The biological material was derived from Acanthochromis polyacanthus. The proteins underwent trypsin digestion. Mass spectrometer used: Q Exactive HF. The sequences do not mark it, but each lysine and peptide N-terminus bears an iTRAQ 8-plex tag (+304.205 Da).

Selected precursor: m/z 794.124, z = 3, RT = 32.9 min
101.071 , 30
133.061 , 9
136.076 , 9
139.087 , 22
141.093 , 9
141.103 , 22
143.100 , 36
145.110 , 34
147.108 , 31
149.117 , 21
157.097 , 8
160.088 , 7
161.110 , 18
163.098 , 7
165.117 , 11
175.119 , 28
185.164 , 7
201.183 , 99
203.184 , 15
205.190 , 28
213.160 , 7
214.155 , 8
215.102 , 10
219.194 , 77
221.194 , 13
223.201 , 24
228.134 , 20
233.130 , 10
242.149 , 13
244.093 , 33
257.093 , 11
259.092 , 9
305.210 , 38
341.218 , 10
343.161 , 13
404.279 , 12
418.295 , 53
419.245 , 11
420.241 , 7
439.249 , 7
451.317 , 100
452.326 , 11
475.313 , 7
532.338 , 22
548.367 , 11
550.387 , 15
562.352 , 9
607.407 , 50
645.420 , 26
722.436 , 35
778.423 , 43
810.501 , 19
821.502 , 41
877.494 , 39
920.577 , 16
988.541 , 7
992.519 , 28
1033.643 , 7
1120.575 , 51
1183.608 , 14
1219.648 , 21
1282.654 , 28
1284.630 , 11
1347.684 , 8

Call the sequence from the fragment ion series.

At charge 3+, a precursor m/z of 794.124 gives a neutral mass of 2379.350 Da.

y ladder from the C-terminus, baseline water + proton = 19.018:
y1 451.317: +432.299 = K(+304.21)
y2 550.387: +99.070 = V
y3 607.407: +57.020 = G
y4 722.436: +115.029 = D
y5 821.502: +99.066 = V
y6 920.577: +99.075 = V
y7 1033.643: +113.066 = L/I
How far from the last y ion to MH+? 1346.71 = a stretch that the mass alone does not identify

b ions read from the N-terminal end; the starting point is a proton (1.007):
b1 418.295: +417.288 = L/I with the terminal +304.21
b2 475.313: +57.018 = G
b3 562.352: +87.039 = S
b5 778.423: +216.071 = tentatively D + T, or E + S, order unknown
b6 877.494: +99.071 = V
b7 992.519: +115.025 = D
b8 1120.575: +128.056 = Q
b9 1219.648: +99.073 = V

Between the cleavages of b 1219.648 and y 1033.643, by the precursor mass: 128.07 = Q

These steps get as far as LGS(216.071 Da)VDQVQLVVDGVK, leaving the gaps open. Any L could be I.

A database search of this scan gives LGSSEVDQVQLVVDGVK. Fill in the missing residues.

- SE: calculated 216.075, observed 216.071
Calculated mass 2379.347 Da; observed 2379.350 Da.

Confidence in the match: 0.99
Ions assigned: 101.07 -> immonium Q | 305.21 -> whole tag | 341.22 -> VQL internal | 343.16 -> VDQ internal | 418.30 -> b1 | 451.32 -> y1 | 475.31 -> b2 | 550.39 -> y2 | 562.35 -> b3 | 607.41 -> y3 | 722.44 -> y4 | 778.42 -> b5 | 821.50 -> y5 | 877.49 -> b6 | 920.58 -> y6 | 992.52 -> b7 | 1033.64 -> y7 | 1120.58 -> b8 | 1219.65 -> b9 | 1347.68 -> b10